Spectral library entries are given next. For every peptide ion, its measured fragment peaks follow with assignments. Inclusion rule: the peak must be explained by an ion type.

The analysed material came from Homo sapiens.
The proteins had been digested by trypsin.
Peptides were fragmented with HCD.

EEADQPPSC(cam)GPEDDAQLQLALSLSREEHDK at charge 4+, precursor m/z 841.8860
101.071 15 immonium Q
102.055 6 a1
129.103 11 y1-H2O
130.087 6 y1-NH3
147.113 16 y1
187.072 9 internal-AD
227.103 7 internal-PE
231.098 7 a2
241.082 14 b2-H2O
244.093 12 internal-DQ
259.092 14 b2
284.124 7 internal-GPE
312.119 16 b3-H2O
315.130 14 internal-ADQ
399.200 8 y3
427.147 17 b4-H2O
444.172 11 internal-EADQ
499.199 7 internal-PPSC(cam)G
555.207 10 b5-H2O
573.216 27 b5
642.831 8 y11²⁺
699.372 11 y12²⁺
763.406 14 y13²⁺
765.388 21 y20³⁺
784.383 7 y21³⁺
819.947 21 y14²⁺
883.966 13 y15²⁺
884.470 15 y15²⁺ iso1
899.097 19 y24³⁺
900.417 7 y7
919.491 17 y16²⁺
931.449 100 y25³⁺
968.480 10 y17-NH3²⁺
977.006 15 y17²⁺
1034.512 18 y18²⁺
1035.022 25 y18²⁺ iso1
1100.527 8 y9
1147.564 17 y20²⁺
1148.071 31 y20²⁺ iso1
1176.083 21 y21²⁺
Chance of being right: 0.99

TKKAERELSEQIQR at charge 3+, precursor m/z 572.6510
101.071 5 immonium Q
101.107 2 immonium K
102.055 3 immonium E
175.119 12 y1
212.138 7 b2-H2O
213.123 1 b2-NH3
230.149 12 b2
416.260 1 y3
496.270 4 y12³⁺
496.605 4 y12³⁺ iso1
527.297 3 y4-NH3
538.967 5 y13³⁺
539.302 6 y13³⁺ iso1
566.649 3 p-H2O³⁺
579.813 3 y9²⁺
644.342 3 y10²⁺
650.845 3 b11²⁺
679.854 32 y11²⁺
734.898 3 y12-H2O²⁺
735.388 6 y12-NH3²⁺
743.901 100 y12²⁺
760.390 3 y6
Chance of being right: 0.99

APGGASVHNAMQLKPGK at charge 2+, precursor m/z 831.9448
129.103 14 y1-H2O
141.102 2 a2
147.113 5 y1
169.097 2 b2
204.135 9 y2
283.140 8 b4
283.176 6 y3-H2O
301.188 100 y3
326.183 2 a5
354.177 6 b5
429.284 13 y4
441.210 2 b6
522.267 3 b7-H2O
540.281 6 b7
542.363 3 y5
561.260 6 b12²⁺
562.308 4 y10²⁺
617.805 3 b13²⁺
649.344 2 a8
655.363 2 y12²⁺
677.339 9 b8
681.854 5 b14²⁺
719.382 4 y14²⁺
730.380 3 b15²⁺
747.897 12 y15²⁺
758.889 2 b16²⁺
759.385 2 b16²⁺ iso1
791.379 5 b9
796.423 12 y16²⁺
801.471 4 y7
822.941 23 p-H2O²⁺
862.415 6 b10
872.509 4 y8
986.551 7 y9
993.460 8 b11
1121.532 13 b12
1123.606 22 y10
1222.688 2 y11
1234.610 18 b13
1291.683 2 y12-H2O
1309.723 4 y12
1344.691 3 b14-H2O
1345.678 5 b14-NH3
1362.701 37 b14
1494.790 3 y15
Chance of being right: 0.99

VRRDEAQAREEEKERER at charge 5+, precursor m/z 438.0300
175.119 31 y1
206.642 5 b3²⁺
230.635 22 y3²⁺
239.149 5 b2-NH3
264.156 79 b4²⁺
328.674 6 b5²⁺
359.203 39 y5²⁺
361.531 12 b9³⁺
423.723 16 y6²⁺
428.227 4 b7²⁺
434.620 63 p-NH3⁵⁺
434.822 100 p-NH3⁵⁺ iso1
435.022 58 p-NH3⁵⁺ iso2
435.224 38 p-NH3⁵⁺ iso3
447.558 4 b11³⁺
447.897 6 b11³⁺ iso1
487.243 5 y11³⁺
487.579 6 y11³⁺ iso1
490.576 19 b12³⁺
510.277 6 b4-NH3
510.926 19 y12³⁺
533.275 4 b13³⁺
552.770 7 y8²⁺
553.939 23 y13³⁺
554.274 33 y13³⁺ iso1
Chance of being right: 0.90